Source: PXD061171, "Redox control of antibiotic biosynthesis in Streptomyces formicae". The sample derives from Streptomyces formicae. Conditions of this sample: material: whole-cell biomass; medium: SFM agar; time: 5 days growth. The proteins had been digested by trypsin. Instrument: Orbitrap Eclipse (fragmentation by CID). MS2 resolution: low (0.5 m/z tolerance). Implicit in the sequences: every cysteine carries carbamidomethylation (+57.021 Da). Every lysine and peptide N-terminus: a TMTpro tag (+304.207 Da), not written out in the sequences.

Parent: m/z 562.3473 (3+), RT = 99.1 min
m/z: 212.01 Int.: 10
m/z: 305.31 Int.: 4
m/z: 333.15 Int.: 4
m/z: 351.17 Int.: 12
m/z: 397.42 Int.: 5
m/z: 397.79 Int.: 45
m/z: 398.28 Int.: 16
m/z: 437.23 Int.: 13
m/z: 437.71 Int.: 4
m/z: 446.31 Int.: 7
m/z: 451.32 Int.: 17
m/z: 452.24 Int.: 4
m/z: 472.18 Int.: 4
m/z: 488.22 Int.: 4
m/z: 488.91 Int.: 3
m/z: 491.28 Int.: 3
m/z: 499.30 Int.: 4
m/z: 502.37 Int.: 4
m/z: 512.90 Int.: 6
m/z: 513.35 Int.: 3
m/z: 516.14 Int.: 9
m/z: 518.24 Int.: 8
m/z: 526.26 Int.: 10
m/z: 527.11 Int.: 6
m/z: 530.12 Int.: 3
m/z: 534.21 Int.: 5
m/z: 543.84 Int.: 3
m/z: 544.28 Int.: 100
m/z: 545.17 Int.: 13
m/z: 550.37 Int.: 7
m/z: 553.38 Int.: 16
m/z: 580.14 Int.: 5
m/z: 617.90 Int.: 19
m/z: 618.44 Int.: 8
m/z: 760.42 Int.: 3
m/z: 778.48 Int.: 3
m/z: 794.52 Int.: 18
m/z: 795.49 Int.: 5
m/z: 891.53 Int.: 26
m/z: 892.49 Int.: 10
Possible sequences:
1. VWTSLPFVK: 99%
PTMs: only the fixed ones | Molecular formula: C70[13C]14H131N13[15N]4O18 | Calculated mass: 1684.0209 Da | Precursor error: -0.5 ppm | Share of listed intensity explained: 38% | Precursor neutral mass: 1684.020 Da
Peak identities: y4++ 397.79 | b5-H2O++ 437.23 | y1 451.32 | y1 M+1 452.24 | y2 550.37 | b8++ 617.90 | b4-H2O 760.42 | b4 778.48 | y4 794.52 | y4 M+1 795.49 | b5 891.53 | b5 M+1 892.49